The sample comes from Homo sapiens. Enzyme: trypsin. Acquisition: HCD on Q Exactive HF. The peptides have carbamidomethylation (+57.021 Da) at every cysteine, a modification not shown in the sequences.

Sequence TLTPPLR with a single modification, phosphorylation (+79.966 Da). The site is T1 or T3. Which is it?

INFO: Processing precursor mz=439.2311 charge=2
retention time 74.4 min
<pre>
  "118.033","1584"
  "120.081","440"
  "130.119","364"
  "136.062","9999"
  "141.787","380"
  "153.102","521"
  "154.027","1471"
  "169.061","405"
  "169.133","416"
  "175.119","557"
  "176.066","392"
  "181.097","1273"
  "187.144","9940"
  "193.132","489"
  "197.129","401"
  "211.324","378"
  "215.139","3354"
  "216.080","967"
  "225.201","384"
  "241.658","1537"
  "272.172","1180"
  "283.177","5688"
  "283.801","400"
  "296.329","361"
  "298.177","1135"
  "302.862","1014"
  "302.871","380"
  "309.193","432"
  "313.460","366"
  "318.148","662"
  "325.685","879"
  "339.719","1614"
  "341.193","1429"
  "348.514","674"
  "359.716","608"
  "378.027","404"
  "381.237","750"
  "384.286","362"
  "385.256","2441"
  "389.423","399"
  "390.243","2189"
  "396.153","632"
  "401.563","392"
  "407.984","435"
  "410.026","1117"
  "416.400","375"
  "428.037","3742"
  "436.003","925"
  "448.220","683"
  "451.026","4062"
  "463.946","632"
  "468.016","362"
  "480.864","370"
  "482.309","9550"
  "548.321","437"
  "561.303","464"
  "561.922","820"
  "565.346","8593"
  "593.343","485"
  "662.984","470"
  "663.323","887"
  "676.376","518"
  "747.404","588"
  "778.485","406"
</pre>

The location is T3: TLT[+79.9663]PPLR. What is seen for b2 at 215.139 and y5 at 663.323 fits T3 and does not fit T1.

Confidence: near certain
Labelled peaks: a2 (187.144); y4 (482.309); y5-H3PO4 (565.346); y5-H3PO4^2 (283.177); b2 (215.139); y3 (385.256); prec-H3PO4^2 (390.243); y6-H3PO4^2 (339.719); y4^2 (241.658); b3-H3PO4 (298.177); y5 (663.323); b3 (396.153); y1 (175.119); b2-H2O (197.129)